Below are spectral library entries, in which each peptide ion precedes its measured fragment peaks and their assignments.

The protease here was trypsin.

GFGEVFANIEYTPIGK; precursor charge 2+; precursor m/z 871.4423
* 102.055 -> 29.7 "immonium E"
* 120.081 -> 53.3 "immonium F"
* 129.098 -> 52.7
* 159.090 -> 22.2
* 174.159 -> 24.2
* 177.102 -> 25.4 "a2"
* 186.122 -> 100.0 "y2-H2O"
* 187.074 -> 30.7
* 199.105 -> 22.8
* 201.123 -> 19.3
* 204.131 -> 26.7 "y2"
* 214.119 -> 23.3
* 229.130 -> 22.1
* 284.128 -> 48.3
* 391.160 -> 28.5 "b4"
* 397.201 -> 55.3
* 414.264 -> 92.2 "y4"
* 496.278 -> 35.8
* 515.315 -> 27.2 "y5"
* 625.320 -> 44.7
* 673.289 -> 21.7
* 678.384 -> 25.8 "y6"
* 691.295 -> 27.1
* 719.289 -> 25.4
* 733.356 -> 30.8
* 743.356 -> 20.5
* 751.362 -> 19.2
* 761.360 -> 33.9
* 779.366 -> 29.5
* 789.374 -> 21.5
* 800.426 -> 20.0
* 807.421 -> 63.3 "y7"
* 825.401 -> 32.1
* 853.406 -> 30.7
* 1026.613 -> 22.9
* 1034.553 -> 32.6 "y9"
* 1105.587 -> 46.6 "y10"
* 1252.658 -> 63.4 "y11"
* 1291.651 -> 27.5
* 1414.644 -> 20.7
ID confidence: high

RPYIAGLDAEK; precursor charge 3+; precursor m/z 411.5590
* 110.071 -> 20.3
* 120.080 -> 22.4
* 129.100 -> 96.3
* 133.076 -> 6.5
* 136.075 -> 31.7 "immonium Y"
* 143.109 -> 24.0
* 147.117 -> 30.8
* 156.134 -> 11.6
* 159.083 -> 9.2
* 175.112 -> 7.0
* 187.071 -> 6.9 "int(DA)"
* 201.109 -> 9.1
* 201.161 -> 6.8
* 203.103 -> 9.2
* 237.136 -> 11.8 "b2-NH3"
* 254.162 -> 23.9 "b2"
* 260.197 -> 7.9
* 276.156 -> 9.8 "y2"
* 286.142 -> 8.8 "int(GLD)"
* 347.193 -> 21.6 "y3"
* 357.179 -> 8.0 "int(AGLD)"
* 359.229 -> 10.3
* 371.216 -> 7.1
* 389.232 -> 12.5 "a3"
* 393.199 -> 20.2
* 399.214 -> 7.6 "b3-H2O"
* 417.223 -> 100.0 "b3"
* 462.219 -> 32.8 "y4"
* 502.315 -> 36.9 "a4"
* 530.309 -> 57.2 "b4"
* 573.349 -> 6.6 "a5"
* 575.304 -> 9.2 "y5"
* 589.366 -> 9.1
* 601.346 -> 11.8 "b5"
* 632.325 -> 56.2 "y6"
* 658.368 -> 27.1 "b6"
* 703.360 -> 41.2 "y7"
* 772.415 -> 13.4
* 804.449 -> 12.8
* 821.459 -> 42.2
ID confidence: high

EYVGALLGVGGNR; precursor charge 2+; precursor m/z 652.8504
* 120.081 -> 10.4
* 129.101 -> 55.1
* 156.143 -> 12.2
* 174.158 -> 26.9
* 265.118 -> 22.2 "a2"
* 293.113 -> 14.0 "b2"
* 403.205 -> 10.7 "y4"
* 431.191 -> 11.3 "b4-H2O"
* 469.259 -> 16.6
* 479.245 -> 14.3
* 487.269 -> 14.9
* 497.253 -> 56.3
* 507.238 -> 15.5
* 515.264 -> 67.5
* 525.248 -> 60.8
* 532.264 -> 31.5
* 543.259 -> 100.0
* 553.238 -> 26.2
* 555.171 -> 16.8
* 559.285 -> 46.9 "y6"
* 561.269 -> 71.5
* 571.250 -> 42.0
* 573.192 -> 14.1
* 578.266 -> 16.9
* 589.264 -> 55.0
* 607.274 -> 21.8
* 672.378 -> 29.1 "y7"
* 785.460 -> 17.8 "y8"
* 913.522 -> 49.5 "y10"
* 1012.591 -> 18.5 "y11"
* 1024.519 -> 11.8
* 1130.575 -> 17.1 "b12"
* 1148.594 -> 14.0
* 1175.526 -> 21.7
* 1194.604 -> 11.6
* 1222.586 -> 13.8
* 1240.598 -> 10.1
* 1250.590 -> 20.3
* 1268.574 -> 27.7
* 1286.625 -> 14.3
ID confidence: high